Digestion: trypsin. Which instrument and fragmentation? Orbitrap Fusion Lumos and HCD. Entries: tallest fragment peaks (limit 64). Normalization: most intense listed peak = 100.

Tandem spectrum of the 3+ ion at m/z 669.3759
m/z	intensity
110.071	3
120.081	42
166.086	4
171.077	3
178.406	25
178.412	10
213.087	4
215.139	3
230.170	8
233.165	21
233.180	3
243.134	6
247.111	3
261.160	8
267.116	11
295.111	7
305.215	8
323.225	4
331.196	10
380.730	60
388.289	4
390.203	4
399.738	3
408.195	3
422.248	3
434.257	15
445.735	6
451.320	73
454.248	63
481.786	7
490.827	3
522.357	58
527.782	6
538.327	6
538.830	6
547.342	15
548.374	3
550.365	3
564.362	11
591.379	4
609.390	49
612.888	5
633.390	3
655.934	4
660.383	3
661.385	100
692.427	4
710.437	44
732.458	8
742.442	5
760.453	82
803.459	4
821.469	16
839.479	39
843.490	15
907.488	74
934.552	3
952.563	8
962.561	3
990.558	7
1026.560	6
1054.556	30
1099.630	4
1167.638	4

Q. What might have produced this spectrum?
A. (tmtpro)-ELNVM(ox)FIETSAK(tmtpro) 99%

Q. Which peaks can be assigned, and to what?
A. 120.081 -> immonium F, 215.139 -> int. IE-CO, 233.165 -> int. FI-CO, 243.134 -> int. IE, 247.111 -> int. VM(ox), 261.160 -> int. FI, 267.116 -> int. M(ox)F-CO, 295.111 -> int. M(ox)F, 305.215 -> intact tag, 390.203 -> int. FIE, 408.195 -> int. M(ox)FI, 434.257 -> b1, 451.320 -> y1, 522.357 -> y2, 547.342 -> b2, 591.379 -> y3-H2O, 609.390 -> y3, 633.390 -> a3, 661.385 -> b3, 692.427 -> y4-H2O, 710.437 -> y4, 732.458 -> a4, 742.442 -> b4-H2O, 760.453 -> b4, 821.469 -> y5-H2O, 839.479 -> y5, 843.490 -> b5-CH4SO, 907.488 -> b5, 934.552 -> y6-H2O, 952.563 -> y6, 990.558 -> b6-CH4SO, 1026.560 -> a6, 1054.556 -> b6, 1099.630 -> y7, 1167.638 -> b7

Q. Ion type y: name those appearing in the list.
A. y1, y2, y3, y4, y5, y6 and y7.

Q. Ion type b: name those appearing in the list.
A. b1, b2, b3, b4, b5, b6 and b7.